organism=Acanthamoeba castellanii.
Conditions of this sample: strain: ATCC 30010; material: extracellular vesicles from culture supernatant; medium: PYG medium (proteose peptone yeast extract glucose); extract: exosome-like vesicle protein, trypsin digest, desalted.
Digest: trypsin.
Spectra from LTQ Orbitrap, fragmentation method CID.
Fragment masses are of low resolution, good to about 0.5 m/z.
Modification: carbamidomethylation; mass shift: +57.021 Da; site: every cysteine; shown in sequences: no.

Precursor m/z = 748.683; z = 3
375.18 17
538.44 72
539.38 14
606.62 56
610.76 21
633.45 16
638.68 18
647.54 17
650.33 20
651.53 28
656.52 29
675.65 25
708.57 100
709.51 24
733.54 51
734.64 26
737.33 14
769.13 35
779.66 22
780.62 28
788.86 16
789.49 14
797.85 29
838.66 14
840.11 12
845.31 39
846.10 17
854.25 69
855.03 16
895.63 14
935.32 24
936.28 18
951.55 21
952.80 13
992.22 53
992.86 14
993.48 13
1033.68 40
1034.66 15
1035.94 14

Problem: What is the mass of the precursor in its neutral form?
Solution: Mass (neutral) 2243.027 Da, computed as (m/z − 1.00728) × 3.

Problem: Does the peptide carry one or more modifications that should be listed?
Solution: No.

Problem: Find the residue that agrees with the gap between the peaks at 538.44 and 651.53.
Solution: The residue mass of leucine or isoleucine (L/I) is 113.08, which matches the gap of 113.09.

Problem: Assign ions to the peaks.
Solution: 375.18 [y3] | 538.44 [y4] | 651.53 [y5] | 708.57 [y6] | 779.66 [y7] | 951.55 [y9] | 606.62 [y11(2+)] | 838.66 [y15(2+)] | 1033.68 [b9] | 647.54 [b11(2+)] | 733.54 [b13(2+)] | 769.13 [b14(2+)] | 854.25 [b16(2+)] | 1035.94 [b19(2+)] | 633.45 [y5-H2O] | 992.22 [y18(2+) or b18(2+)] | 539.38 [y4 iso1] | 709.51 [y6 iso1] | 1034.66 [b9 iso1]

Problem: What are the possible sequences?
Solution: NFGLHDFDSPYGDAGLYLSR, probability 99%

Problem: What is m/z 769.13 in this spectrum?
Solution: m/z 769.13 represents b14(2+), namely the first 14 residues (NFGLHDFDSPYGDA), charge 2+.

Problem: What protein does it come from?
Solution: Leucine-binding protein domain-containing protein (ACA1_279470, L8H749), residues 75 to 94.

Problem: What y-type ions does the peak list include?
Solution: y3, y4, y5, y6, y7, y9, y11 and y15.